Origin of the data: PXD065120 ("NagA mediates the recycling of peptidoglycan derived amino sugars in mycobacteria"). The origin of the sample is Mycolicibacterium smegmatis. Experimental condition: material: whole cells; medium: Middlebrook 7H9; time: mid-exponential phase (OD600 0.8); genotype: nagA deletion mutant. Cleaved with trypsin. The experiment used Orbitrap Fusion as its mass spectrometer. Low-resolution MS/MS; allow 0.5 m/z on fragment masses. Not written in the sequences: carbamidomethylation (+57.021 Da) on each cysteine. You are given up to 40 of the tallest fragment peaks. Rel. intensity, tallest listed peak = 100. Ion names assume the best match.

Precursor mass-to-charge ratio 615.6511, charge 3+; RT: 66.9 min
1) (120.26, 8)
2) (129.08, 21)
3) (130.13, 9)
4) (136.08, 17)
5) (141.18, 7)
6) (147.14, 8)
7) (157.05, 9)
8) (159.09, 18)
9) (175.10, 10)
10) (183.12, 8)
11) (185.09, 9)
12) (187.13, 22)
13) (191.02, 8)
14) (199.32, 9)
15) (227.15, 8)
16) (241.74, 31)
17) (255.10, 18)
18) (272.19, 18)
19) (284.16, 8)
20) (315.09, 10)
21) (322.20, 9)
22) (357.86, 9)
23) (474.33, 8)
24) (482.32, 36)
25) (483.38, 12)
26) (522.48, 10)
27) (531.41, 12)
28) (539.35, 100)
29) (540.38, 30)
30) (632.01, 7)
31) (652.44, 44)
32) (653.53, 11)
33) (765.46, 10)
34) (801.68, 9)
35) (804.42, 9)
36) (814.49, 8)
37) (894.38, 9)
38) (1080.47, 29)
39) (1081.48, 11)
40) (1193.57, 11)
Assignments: 539.35 = y5, 652.44 = y6, 482.32 = y4, 241.74 = y4(2+), 540.38 = y5 13C, 1080.47 = b10, 187.13 = b2, 272.19 = y2, 255.10 = y2-NH3, 159.09 = a2, 483.38 = y4 13C, 653.53 = y6 13C, 1193.57 = b11, 1081.48 = b10 13C, 175.10 = y1, 765.46 = y7, 801.68 = y14(2+), 894.38 = y16(2+) or y8, 804.42 = b8, 157.05 = y1-H2O
Candidate: GEGTSKEDFEILGPLPR
Assignment confidence: 99%
PTMs: none
Chemical formula: C81H129N21O28
Monoisotopic mass: 1843.9316 Da
Precursor error: -0.1 ppm
Explained intensity: 70%
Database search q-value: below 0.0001
Protein: Alanine--tRNA ligase (alaS, A0QWQ4)
Protein's organism: Mycolicibacterium smegmatis
Order not shown by the fragments: G1-E2, T4-D8, F9-E10, P14-L15